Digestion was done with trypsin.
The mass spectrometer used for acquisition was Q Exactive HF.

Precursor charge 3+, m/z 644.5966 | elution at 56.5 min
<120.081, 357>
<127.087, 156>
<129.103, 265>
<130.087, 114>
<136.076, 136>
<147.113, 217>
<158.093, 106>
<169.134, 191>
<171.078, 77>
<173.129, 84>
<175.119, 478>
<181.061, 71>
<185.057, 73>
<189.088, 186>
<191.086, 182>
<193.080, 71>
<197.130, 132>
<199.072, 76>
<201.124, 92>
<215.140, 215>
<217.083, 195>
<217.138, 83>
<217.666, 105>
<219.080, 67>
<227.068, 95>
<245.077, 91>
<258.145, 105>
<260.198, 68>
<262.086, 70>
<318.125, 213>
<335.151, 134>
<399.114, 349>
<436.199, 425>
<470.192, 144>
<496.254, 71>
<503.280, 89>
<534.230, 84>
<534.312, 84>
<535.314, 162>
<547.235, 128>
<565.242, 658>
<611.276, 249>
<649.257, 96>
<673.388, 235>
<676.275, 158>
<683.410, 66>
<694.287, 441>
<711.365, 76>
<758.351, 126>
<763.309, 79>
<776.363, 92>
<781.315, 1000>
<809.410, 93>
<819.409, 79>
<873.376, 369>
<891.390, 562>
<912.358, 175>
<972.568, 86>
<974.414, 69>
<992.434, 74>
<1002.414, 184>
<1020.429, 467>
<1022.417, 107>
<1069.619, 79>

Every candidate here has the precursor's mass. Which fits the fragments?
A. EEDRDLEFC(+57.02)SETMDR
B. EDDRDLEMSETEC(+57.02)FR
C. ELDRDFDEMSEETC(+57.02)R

C, i.e. ELDRDFDEMSEETC(+57.02)R.

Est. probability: 0.98
Explained peaks: 175.119 (y1), 335.151 (y2), 436.199 (y3), 565.242 (y4), 694.287 (y5), 781.315 (y6), 912.358 (y7), 776.363 (b6), 891.390 (b7), 1020.429 (b8), 158.093 (y1-NH3), 318.125 (y2-NH3), 547.235 (y4-H2O), 676.275 (y5-H2O), 763.309 (y6-H2O), 496.254 (b4-H2O), 611.276 (b5-H2O), 758.351 (b6-H2O), 873.376 (b7-H2O), 1002.414 (b8-H2O), 215.140 (a2), 992.434 (a8), 189.088 (int(SE-CO)), 191.086 (int(MS-CO)), 199.072 (int(SE-H2O)), 217.083 (int(SE)), 219.080 (int(MS)), 227.068 (int(DE-H2O)), 245.077 (int(DE)), 262.086 (int(TC(+57.02))), 534.230 (int(DRDF)), 120.081 (F immonium)